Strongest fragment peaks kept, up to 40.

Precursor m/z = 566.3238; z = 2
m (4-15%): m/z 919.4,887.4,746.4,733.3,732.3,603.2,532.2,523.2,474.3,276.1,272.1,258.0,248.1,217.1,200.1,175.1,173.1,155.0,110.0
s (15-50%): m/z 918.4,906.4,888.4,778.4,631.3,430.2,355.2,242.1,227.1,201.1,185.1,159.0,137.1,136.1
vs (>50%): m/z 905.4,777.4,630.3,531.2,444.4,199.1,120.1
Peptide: LLQFVTGTSR[Label:13C(6)15N(4)]
Estimated probability: 99%
Mods: a heavy SILAC label on R10
Formula: C44[13C]6H84N10[15N]4O15
Precursor mass error: +0.6 ppm
Bond coverage: 7 of 9
Observed mass: 1130.633 Da
Stretches of unproven order: G7-T8
Peak assignments: {"185.1": "y1", "272.1": "y2", "430.2": "y4", "531.2": "y5", "630.3": "y6", "777.4": "y7", "905.4": "y8", "227.1": "b2", "355.2": "b3", "887.4": "y8-H2O", "888.4": "y8-NH3", "444.4": "y8-H2O^2", "199.1": "a2", "474.3": "a4", "120.1": "imm F", "532.2": "y5 M+1", "631.3": "y6 M+1", "778.4": "y7 M+1", "906.4": "y8 M+1"}

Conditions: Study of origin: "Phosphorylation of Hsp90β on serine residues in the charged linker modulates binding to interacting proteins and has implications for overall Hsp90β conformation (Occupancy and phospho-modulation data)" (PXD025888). Biological source: Homo sapiens. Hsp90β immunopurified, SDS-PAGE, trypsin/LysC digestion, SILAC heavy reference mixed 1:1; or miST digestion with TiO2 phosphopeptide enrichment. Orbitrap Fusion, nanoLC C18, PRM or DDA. MS instrument: Orbitrap Fusion. The fragment scans are low resolution (about ±0.5 m/z).